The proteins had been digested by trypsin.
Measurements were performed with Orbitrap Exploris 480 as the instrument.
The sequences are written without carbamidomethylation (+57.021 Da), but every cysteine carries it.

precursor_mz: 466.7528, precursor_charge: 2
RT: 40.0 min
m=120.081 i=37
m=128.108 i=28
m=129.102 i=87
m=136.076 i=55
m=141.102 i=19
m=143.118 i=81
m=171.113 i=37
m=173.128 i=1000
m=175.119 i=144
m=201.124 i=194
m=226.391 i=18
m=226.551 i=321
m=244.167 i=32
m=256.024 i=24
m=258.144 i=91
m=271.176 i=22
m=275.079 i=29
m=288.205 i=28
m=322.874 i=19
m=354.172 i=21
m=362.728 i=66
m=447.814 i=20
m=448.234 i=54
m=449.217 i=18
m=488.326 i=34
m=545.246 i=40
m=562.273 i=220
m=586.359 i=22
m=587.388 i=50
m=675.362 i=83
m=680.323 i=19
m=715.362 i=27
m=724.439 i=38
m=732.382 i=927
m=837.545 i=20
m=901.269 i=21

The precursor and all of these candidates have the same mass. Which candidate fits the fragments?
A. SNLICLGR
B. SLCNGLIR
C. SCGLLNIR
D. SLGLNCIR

Result: D, SLGLNCIR.

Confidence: 99%
What each peak is: a2 (173.128); y6 (732.382); y4 (562.273); b2 (201.124); y1 (175.119); b3 (258.144); y5 (675.362); internal LG-CO (143.118); y3 (448.234); y4-NH3 (545.246); internal LG (171.113); internal NC (275.079); y2 (288.205); y6-NH3 (715.362); y2-NH3 (271.176)